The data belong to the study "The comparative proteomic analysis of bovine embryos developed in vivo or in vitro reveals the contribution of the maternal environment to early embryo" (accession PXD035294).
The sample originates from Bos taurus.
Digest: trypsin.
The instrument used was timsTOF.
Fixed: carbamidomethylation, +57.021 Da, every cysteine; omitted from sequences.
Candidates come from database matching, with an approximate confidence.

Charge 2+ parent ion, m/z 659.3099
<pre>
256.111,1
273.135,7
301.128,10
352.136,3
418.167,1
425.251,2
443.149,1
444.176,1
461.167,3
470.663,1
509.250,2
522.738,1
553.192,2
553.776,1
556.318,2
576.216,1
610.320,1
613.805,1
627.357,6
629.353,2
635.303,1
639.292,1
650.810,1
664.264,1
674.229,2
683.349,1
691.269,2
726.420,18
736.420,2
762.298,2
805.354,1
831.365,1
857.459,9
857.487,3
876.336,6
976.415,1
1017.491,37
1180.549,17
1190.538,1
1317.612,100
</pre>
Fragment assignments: 273.135: a2 | 301.128: b2 | 425.251: y4-NH3 | 443.149: b3-H2O | 461.167: b3 | 509.250: y9^2+ | 556.318: y5 | 610.320: y6-NH3 | 627.357: y6 | 650.810: precursor-NH3^2+ | 691.269: b5 | 726.420: y7 | 762.298: b6 | 857.459: y8 | 876.336: b7 | 1017.491: y9 | 1180.549: y10 | 1317.612: precursor
Peptide: HYCMVANPVAR
ID confidence: 0.99
Alternatives: nothing close
Modified residues: only the fixed ones
Monoisotopic mass: 1316.6118 Da
Mass error: -5.0 ppm
Intensity explained: 88%
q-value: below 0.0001
From protein: Major vault protein (MVP, Q3SYU9)
Residues: 57-67
Precursor neutral mass: 1316.605 Da